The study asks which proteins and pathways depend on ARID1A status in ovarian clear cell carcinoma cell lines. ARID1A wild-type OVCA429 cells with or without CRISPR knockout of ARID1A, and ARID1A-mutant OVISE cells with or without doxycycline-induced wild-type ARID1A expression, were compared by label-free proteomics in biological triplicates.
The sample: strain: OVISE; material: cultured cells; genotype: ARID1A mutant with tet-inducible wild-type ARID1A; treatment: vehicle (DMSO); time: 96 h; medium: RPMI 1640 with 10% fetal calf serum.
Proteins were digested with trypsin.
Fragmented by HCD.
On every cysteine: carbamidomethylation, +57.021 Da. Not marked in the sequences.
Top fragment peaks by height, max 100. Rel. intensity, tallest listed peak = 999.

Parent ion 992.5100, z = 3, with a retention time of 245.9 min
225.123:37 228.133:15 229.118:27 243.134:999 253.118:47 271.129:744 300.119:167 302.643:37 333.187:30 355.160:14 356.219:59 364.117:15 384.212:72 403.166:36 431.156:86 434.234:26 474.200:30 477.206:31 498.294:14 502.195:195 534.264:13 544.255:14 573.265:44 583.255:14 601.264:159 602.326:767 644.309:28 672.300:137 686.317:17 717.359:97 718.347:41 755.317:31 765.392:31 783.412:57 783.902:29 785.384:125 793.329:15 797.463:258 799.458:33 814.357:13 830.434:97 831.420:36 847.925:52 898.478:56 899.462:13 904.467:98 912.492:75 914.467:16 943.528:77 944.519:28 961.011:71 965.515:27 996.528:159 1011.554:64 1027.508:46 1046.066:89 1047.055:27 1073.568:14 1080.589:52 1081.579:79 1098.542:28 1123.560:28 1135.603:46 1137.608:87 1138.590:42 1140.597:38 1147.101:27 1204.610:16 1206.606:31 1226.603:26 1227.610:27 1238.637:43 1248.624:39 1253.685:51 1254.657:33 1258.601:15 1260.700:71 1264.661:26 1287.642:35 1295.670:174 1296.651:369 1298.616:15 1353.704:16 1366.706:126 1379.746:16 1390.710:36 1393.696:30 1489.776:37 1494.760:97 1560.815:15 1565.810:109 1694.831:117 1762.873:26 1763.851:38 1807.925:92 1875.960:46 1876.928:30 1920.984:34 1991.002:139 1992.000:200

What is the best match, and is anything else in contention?
[Acetyl]-DLLPSDMAVALLEAQAGTGHIIDPATSAR 0.99

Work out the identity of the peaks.
mz,ion
243.13,a2+
602.33,y6+
271.13,b2+
1296.65,y26++
502.20,int(PSDMA)
1295.67,y13+
300.12,int(PSD)
601.26,int(PSDMAV)
996.53,y20++
1366.71,y14+
1694.83,y17+
1565.81,y16+
904.47,y18++
717.36,y7+
830.43,y8+
1494.76,y15+
1807.93,y18+
1046.07,y21++
1137.61,y11+
431.16,int(PSDM)
1081.58,y22++
943.53,y9+
384.21,b3+
961.01,y19++
356.22,a3+
783.41,y16++
1080.59,y10+
847.93,y17++
253.12,b2-H2O+
1238.64,y12+
1138.59,y23-NH3++
1287.64,y26-H2O++
1920.98,y19+
333.19,y3+
1227.61,b24-NH3++
229.12,int(ID)
1147.10,y23++
434.23,y4+
1204.61,y24++
814.36,b7+

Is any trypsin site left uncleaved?
None.

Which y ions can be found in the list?
y3, y4, y6, y7, y8, y9, y10, y11, y12, y13, y14, y15, y16, y17, y18, y19, y20, y21, y22, y23, y24 and y26.